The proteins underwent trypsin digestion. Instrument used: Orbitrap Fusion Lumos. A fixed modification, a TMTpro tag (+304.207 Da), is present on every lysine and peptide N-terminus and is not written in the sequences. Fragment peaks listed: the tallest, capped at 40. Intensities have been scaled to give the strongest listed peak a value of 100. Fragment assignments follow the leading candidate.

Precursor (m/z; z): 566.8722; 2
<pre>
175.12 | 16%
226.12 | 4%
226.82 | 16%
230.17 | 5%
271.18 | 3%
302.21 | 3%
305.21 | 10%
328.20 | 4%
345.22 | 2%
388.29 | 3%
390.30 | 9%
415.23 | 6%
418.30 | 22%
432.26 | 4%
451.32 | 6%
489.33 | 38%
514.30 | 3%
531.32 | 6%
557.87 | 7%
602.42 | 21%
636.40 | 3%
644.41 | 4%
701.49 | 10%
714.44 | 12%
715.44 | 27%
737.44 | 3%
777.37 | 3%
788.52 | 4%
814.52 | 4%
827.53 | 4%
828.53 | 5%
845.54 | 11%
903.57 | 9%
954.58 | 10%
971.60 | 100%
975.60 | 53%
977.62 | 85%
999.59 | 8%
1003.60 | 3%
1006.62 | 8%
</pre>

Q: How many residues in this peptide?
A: The peptide has 8 residues.

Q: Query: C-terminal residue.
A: Arginine [R].

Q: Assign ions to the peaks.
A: 175.12 is y1, 345.22 is y3, 432.26 is y4, 531.32 is y5, 644.41 is y6, 715.44 is y7, 418.30 is b1, 489.33 is b2, 602.42 is b3, 701.49 is b4, 788.52 is b5, 845.54 is b6, 271.18 is y2-NH3, 328.20 is y3-NH3, 415.23 is y4-NH3, 514.30 is y5-NH3, 827.53 is b6-H2O, 390.30 is a1, 557.87 is p-H2O 2+, 305.21 is cleaved tag

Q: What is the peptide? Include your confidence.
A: IAIVSGLR
Assignment confidence: 0.99
Next best: n/a

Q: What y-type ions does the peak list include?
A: y1, y3, y4, y5, y6 and y7.

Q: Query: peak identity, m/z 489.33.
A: The signal at m/z 489.33 corresponds to b2, namely the first 2 residues (IA), charge 1+.

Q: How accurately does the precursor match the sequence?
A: Calc. m/z 566.8723, error -0.2 ppm.

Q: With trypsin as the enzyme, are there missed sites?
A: There are none.